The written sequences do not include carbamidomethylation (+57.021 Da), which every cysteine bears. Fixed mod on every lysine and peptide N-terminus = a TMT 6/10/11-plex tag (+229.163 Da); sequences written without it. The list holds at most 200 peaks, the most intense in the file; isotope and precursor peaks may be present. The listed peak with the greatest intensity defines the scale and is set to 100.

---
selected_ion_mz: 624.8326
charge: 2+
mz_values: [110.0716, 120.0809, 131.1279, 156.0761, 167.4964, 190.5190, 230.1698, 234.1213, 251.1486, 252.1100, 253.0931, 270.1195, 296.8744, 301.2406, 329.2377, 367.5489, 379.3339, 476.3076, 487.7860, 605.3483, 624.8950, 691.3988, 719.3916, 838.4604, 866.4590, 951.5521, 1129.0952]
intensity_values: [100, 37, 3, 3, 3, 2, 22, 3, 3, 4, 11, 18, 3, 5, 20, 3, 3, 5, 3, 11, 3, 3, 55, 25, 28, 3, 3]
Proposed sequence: VFENFLHN (99%)
Modifications: only the fixed ones
Chemical formula: C56[13C]4H86N13[15N]O15
Precursor error: +0.4 ppm
Matched intensity: 91%
From protein: Insulin-like growth factor 1 receptor (IGF1R, P08069)
Protein positions: 721-728
Protein's organism: Homo sapiens
Peptide ends: one end was not made by the enzyme
Stretches of unproven order: H7-N8
Peak assignments:
mz,ion
110.0716,imm. H
719.3916,b4
120.0809,imm. F
866.4590,b5
838.4604,a5
230.1698,tag ion
329.2377,b1
270.1195,y2
605.3483,b3
253.0931,y2-NH3
476.3076,b2
301.2406,a1
252.1100,y2-H2O
691.3988,a4
251.1486,internal-LH

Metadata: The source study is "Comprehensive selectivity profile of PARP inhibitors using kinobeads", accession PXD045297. The analysed material came from Homo sapiens. Sample conditions: material: lysate mix of HEK293, K-562, HepG2 cells and placenta; method: kinobeads pull-down, TMT labelled. Digestion enzyme: trypsin.